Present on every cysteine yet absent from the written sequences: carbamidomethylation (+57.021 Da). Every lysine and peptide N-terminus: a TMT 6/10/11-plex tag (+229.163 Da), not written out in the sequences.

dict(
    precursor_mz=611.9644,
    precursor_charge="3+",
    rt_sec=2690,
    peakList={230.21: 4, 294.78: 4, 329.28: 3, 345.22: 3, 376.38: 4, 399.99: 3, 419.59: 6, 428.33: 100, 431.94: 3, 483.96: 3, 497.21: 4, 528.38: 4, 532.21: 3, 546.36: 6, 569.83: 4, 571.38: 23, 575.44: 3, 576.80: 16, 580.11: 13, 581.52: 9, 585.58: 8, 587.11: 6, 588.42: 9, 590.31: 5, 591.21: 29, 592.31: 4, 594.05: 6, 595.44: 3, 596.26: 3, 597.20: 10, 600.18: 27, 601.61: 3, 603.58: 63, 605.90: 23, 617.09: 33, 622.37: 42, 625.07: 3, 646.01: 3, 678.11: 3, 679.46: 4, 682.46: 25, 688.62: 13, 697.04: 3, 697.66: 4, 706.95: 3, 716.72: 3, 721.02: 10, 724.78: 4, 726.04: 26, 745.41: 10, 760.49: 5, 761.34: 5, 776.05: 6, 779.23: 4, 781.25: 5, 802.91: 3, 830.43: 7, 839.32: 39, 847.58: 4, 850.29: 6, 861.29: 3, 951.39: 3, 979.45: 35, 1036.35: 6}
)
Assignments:
b1+: 345.22
y7++: 428.33
y9++: 528.38
y4-NH3+: 571.38
y4+: 588.42
b3+: 591.21
b3+ 13C: 592.31
y11++: 622.37
y13++: 745.41
b5-H2O+: 761.34
b5+: 779.23
b13++: 830.43
b6+: 850.29
b7+: 979.45
b8+: 1036.35
Candidates:
#1 DMDSTAEGPIPCRR (99%)
Theoretical neutral mass: 1832.8712 Da | Mass error: +0.1 ppm | Matched intensity: 39% | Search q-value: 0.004 | Protein: Disks large-associated protein 4 (Dlgap4, B1AZP2) | Taxon: Mus musculus | Observed mass: 1832.871 Da | Order not shown by the fragments: M2-D3, S4-T5, P9-I10, P11-R13

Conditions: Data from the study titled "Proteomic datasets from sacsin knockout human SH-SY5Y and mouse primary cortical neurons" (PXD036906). Species: Mus musculus. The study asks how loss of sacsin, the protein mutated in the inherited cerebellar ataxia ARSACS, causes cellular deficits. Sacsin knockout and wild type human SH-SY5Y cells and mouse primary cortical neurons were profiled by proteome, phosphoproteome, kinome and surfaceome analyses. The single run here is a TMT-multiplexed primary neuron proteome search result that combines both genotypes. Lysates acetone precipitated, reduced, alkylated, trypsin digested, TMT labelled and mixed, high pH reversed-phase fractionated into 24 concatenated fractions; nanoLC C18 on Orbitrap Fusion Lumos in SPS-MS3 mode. The digesting enzyme was trypsin. Fragmentation type: CID. Fragment m/z values are accurate only to about 0.5.